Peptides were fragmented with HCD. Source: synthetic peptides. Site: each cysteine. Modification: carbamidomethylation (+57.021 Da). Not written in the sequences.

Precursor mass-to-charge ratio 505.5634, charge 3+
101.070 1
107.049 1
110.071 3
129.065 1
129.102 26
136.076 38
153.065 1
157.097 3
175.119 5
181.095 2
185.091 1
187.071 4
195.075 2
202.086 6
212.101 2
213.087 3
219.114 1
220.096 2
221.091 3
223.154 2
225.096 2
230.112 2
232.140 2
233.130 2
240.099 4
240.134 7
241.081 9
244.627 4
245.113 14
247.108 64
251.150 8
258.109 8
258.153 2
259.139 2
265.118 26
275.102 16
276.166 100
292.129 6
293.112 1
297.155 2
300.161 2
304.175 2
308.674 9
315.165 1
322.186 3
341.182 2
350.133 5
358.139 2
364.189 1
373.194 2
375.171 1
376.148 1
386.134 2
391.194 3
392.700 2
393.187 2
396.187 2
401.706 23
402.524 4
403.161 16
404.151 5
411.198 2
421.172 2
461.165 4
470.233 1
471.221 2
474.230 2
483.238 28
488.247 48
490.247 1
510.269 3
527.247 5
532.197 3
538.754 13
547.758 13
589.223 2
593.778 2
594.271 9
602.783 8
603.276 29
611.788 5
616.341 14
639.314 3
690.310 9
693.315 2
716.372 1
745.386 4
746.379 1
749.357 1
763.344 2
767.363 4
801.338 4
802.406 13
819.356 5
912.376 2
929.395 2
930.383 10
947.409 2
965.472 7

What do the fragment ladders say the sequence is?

Precursor (3+) at m/z 505.5634: neutral mass 1513.668 Da.

y series, read from the C-terminus, beginning at water plus a proton (19.018):
y1 175.119: +156.101 = R
y2 276.166: +101.047 = T
y3 391.194: +115.028 = D
y4 488.247: +97.053 = P
y5 616.341: +128.094 = K
y6 745.386: +129.045 = E
y7 802.406: +57.020 = G
y8 965.472: +163.066 = Y
Difference between MH+ and the last y ion: 549.20 = an unread stretch

Beginning at a proton (1.007), read the b ions from the N-terminus:
b2 293.112: +292.105 = a gap that may be E + Y (this step gives no order)
b3 421.172: +128.060 = Q

Joining the ladders at b 421.172 and y 965.472: 129.04 = E

These steps get as far as {292.105}QEYGEKPDTR, leaving the gaps open.

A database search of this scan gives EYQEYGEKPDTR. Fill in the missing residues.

- EY: calculated 292.106, observed 292.105
The whole peptide comes to 1513.669 Da, against 1513.668 measured.

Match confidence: confident, 99%
Assignments:
imm. Q: 101.070
imm. Y: 136.076
y1: 175.119
internal PD-CO: 185.091
internal GE: 187.071
internal PD: 213.087
internal YG: 221.091
internal QE-CO: 230.112
internal QE-H2O: 240.099
y4++: 244.627
internal QE: 258.109
y2-H2O: 258.153
y2-NH3: 259.139
a2: 265.118
b2-H2O: 275.102
y2: 276.166
internal YQ: 292.129
b2: 293.112
internal GEK-H2O: 297.155
y5-NH3++: 300.161
y5++: 308.674
internal GEK: 315.165
internal KPD: 341.182
internal EYG: 350.133
y6-H2O++: 364.189
y6++: 373.194
y3: 391.194
y7-H2O++: 392.700
y7++: 401.706
b3-H2O: 403.161
b3: 421.172
y4-H2O: 470.233
y4-NH3: 471.221
y8-H2O++: 474.230
y8++: 483.238
y4: 488.247
y9-H2O++: 538.754
y9++: 547.758
y10-H2O++: 602.783
y10-NH3++: 603.276
y10++: 611.788
y5: 616.341
y11++: 693.315
y6: 745.386
y7: 802.406
y8: 965.472